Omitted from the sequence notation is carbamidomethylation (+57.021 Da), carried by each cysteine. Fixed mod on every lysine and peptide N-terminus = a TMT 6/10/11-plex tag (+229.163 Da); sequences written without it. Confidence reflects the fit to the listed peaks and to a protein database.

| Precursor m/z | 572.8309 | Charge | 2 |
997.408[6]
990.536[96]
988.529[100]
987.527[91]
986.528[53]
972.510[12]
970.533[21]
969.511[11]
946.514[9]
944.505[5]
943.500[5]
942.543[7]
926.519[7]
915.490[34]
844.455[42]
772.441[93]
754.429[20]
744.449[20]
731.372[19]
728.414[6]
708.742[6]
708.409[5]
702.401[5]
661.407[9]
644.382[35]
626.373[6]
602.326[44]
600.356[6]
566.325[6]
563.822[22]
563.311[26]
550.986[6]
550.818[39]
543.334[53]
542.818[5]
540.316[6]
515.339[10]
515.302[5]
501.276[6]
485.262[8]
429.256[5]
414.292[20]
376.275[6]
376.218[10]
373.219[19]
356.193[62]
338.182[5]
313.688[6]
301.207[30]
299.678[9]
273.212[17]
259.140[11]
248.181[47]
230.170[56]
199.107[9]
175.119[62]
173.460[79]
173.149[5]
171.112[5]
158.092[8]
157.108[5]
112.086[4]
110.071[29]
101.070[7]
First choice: ALETQPTR
Certainty: confident
Modifications: only the fixed ones | Intensity explained: 48% | Bond coverage: 6 of 7 | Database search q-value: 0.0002 | Protein's organism: Homo sapiens | Observed mass: 1143.647 Da
Peaks accounted for: 101.07 = immonium Q, 112.09 = immonium R-NH3, 157.11 = y1-H2O, 158.09 = y1-NH3, 171.11 = internal PT-CO, 175.12 = y1, 199.11 = internal PT, 230.17 = tag ion, 259.14 = y2-NH3, 273.21 = a1, 301.21 = b1, 356.19 = y3-NH3, 373.22 = y3, 414.29 = b2, 501.28 = y4, 515.34 = a3, 543.33 = b3, 563.82 = p-H2O++, 602.33 = y5, 626.37 = b4-H2O, 644.38 = b4, 731.37 = y6, 744.45 = a5, 754.43 = b5-H2O, 772.44 = b5, 844.46 = y7, 942.54 = a7, 970.53 = b7

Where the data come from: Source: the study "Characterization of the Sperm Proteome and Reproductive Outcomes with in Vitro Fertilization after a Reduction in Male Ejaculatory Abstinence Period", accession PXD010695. The material is from Homo sapiens. Recorded for this sample: material: sperm from semen; clinical group: normal. Protease: trypsin. Instrument: Orbitrap Fusion, HCD.